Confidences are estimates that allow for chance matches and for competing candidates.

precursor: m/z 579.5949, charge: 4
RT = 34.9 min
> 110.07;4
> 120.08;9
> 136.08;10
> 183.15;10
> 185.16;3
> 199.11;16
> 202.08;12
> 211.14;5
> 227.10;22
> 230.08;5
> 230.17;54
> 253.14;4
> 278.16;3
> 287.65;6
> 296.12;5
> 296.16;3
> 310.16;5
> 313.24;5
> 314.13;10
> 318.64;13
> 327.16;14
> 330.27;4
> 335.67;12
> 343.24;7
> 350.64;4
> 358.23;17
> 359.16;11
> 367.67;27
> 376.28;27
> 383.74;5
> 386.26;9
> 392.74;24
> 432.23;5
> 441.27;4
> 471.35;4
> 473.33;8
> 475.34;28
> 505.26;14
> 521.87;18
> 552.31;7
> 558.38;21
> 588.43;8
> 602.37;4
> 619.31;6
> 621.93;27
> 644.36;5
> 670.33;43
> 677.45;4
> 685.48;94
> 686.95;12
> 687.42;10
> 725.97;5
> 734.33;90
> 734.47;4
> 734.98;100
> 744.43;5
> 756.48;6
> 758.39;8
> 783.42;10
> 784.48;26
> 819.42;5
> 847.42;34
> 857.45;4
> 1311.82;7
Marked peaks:
183.15: int(LP-CO)
199.11: int(PE-CO)
211.14: int(LP)
227.10: int(PE)
230.08: int(ND)
230.17: cleaved tag
296.12: int(PES-H2O)
314.13: int(PES)
343.24: y4++
358.23: b1+
376.28: y1+
441.27: b2-CH4SO+
471.35: int(LK(tmt))
475.34: y2+
505.26: b2+
521.87: y5++
558.38: int(SLK(tmt))
588.43: y3+
619.31: b3+
621.93: y7++
670.33: b4-CH4SO+
677.45: y8-H2O++
685.48: y4+
725.97: y9-H2O++
734.33: b4+
734.98: y9++
783.42: b5-CH4SO+
784.48: int(PESLK(tmt))
819.42: a5+
847.42: b5+
Suggested sequence: (tmt)-QM(ox)NDLPESLK(tmt)PIVK(tmt)
How sure: very strong
Mods: a TMT 6/10/11-plex tag on the N-terminus, oxidation on M2, a TMT 6/10/11-plex tag on K10 and a TMT 6/10/11-plex tag on K14
Calculated monoisotopic mass: 2314.3539 Da
Share of listed intensity explained: 72%
Bond coverage: 11 of 13
Protein: ATP synthase subunit alpha (atpA, A0A5R9PUY3)
Observed mass: 2314.350 Da

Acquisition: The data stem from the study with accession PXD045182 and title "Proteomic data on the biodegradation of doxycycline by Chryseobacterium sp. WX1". The biological material was derived from Chryseobacterium sp. P567. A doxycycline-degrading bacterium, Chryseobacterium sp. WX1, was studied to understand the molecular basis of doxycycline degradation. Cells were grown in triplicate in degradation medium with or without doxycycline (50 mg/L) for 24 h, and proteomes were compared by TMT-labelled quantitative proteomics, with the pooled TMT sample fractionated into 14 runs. The protein sample was treated with trypsin for digestion. Acquired on Orbitrap Exploris 480 with HCD.